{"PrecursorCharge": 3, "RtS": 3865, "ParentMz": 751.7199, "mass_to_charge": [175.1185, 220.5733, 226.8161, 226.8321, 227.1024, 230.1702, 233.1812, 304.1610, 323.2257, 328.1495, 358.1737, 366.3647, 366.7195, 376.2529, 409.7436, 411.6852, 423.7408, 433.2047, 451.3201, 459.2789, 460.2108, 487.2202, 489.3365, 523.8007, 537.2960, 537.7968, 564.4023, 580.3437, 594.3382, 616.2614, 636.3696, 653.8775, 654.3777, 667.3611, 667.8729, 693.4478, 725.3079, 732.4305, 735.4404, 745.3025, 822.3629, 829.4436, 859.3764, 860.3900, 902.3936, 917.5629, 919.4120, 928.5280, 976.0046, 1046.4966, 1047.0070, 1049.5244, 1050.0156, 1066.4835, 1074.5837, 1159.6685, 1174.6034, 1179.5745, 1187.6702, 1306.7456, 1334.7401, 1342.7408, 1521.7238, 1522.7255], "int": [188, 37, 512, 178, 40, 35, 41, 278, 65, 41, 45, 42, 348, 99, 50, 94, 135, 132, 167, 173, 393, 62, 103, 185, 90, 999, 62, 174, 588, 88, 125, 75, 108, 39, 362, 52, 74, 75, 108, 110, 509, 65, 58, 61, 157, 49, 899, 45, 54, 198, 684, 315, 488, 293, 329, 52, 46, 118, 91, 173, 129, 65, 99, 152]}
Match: (+304.21)-VRGDNVEIFPPYEEER 99%
Mods: a TMTpro tag on the N-terminus
Formula: C94[13C]7H154N24[15N]2O32
Calculated mass: 2252.1398 Da
Precursor error: -0.9 ppm
Explained intensity: 60%
Backbone bonds with an ion: 10 of 15
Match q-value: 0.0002
Source protein: UvrABC system protein B (uvrB, Q6MKS1)
Protein positions: 253-268
Observed mass: 2252.138 Da
Assigned peaks: 175.1185 y_1; 304.1610 y_2; 358.1737 internal PPY; 366.7195 b_4++; 411.6852 y_6++; 423.7408 b_5++; 433.2047 y_3; 460.2108 y_7++; 487.2202 internal PPYE; 537.7968 b_7++; 594.3382 b_8++; 616.2614 internal PPYEE; 667.8729 b_9++; 725.3079 y_5; 732.4305 b_4; 745.3025 internal PPYEEE; 822.3629 y_6; 829.4436 b_5-NH3; 902.3936 y_7-NH3; 919.4120 y_7; 1066.4835 y_8; 1074.5837 b_7; 1159.6685 a_8; 1179.5745 y_9; 1187.6702 b_8; 1306.7456 a_9; 1334.7401 b_9; 1521.7238 y_12; 1522.7255 y_12 iso1

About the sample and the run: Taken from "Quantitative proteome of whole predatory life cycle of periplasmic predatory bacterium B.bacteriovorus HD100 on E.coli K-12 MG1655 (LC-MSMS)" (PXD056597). The sample was taken from Bdellovibrio bacteriovorus HD100. Sample details: strain: HD100 and K-12 MG1655; material: cell pellet; genotype: wild type; medium: Ca/HEPES buffer. Proteins were proteolysed with trypsin. Run on Orbitrap Fusion Lumos.